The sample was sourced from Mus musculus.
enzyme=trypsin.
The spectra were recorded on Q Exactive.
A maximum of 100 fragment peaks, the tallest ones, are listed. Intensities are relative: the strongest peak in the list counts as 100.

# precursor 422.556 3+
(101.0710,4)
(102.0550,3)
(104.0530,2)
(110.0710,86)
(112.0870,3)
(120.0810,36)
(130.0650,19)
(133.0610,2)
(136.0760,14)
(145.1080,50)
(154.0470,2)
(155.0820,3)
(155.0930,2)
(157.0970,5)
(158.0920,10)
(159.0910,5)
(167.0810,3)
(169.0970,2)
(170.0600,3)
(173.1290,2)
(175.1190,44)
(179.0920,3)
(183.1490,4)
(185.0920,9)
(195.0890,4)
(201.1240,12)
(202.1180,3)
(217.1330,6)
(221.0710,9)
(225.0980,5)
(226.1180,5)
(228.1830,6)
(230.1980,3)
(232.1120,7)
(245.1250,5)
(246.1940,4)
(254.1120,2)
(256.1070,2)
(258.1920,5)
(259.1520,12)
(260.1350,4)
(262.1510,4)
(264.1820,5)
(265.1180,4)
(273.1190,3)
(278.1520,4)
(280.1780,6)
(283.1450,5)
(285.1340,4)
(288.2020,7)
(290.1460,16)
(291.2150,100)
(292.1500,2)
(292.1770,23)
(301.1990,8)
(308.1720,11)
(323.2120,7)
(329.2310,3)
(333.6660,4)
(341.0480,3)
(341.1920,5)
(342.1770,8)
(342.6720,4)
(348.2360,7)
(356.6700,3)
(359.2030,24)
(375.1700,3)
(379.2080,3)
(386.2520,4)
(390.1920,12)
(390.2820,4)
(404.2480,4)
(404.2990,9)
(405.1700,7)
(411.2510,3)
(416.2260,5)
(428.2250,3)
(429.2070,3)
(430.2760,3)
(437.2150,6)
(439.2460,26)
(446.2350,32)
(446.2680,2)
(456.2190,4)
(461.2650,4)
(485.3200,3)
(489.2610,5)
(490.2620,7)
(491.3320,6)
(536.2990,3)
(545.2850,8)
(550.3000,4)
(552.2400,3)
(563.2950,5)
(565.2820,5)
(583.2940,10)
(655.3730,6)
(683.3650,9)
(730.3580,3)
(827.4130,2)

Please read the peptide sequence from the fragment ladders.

The 3+ precursor ion, m/z 422.556, has neutral mass 1264.646 Da.

y-ion ladder, read starting at the C-terminus, from H2O plus a proton (19.018):
y1 175.1190: +156.1012 = R
y2 262.1510: +87.0320 = S
y3 359.2030: +97.0520 = P
y4 446.2350: +87.0320 = S
y5 583.2940: +137.0590 = H
y6 730.3580: +147.0640 = F
y7 827.4130: +97.0550 = P
Taking the last y ion from MH+ leaves 438.24 = possibly F + F, after taking off the terminal +144.10

b ions read from the N-terminal end; the starting point is a proton (1.007):
b1 292.1770: +291.1697 = F with the terminal +144.10
b2 439.2460: +147.0690 = F
b3 536.2990: +97.0530 = P
b4 683.3650: +147.0660 = F

The match is (itraq4)-FFPFHSPSR (calculated mass 1264.647 Da).

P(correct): 99%
Marked peaks: 110.0710: immonium H; 112.0870: immonium R-NH3; 120.0810: immonium F; 145.1080: whole tag; 158.0920: y1-NH3; 175.1190: y1; 245.1250: y2-NH3; 262.1510: y2; 264.1820: a1; 283.1450: y5-H2O^2; 292.1500: y5^2; 292.1770: b1; 341.1920: y3-H2O; 342.1770: y3-NH3; 359.2030: y3; 411.2510: a2; 428.2250: y4-H2O; 429.2070: y4-NH3; 439.2460: b2; 446.2350: y4; 536.2990: b3; 565.2820: y5-H2O; 583.2940: y5; 655.3730: a4; 683.3650: b4; 730.3580: y6; 827.4130: y7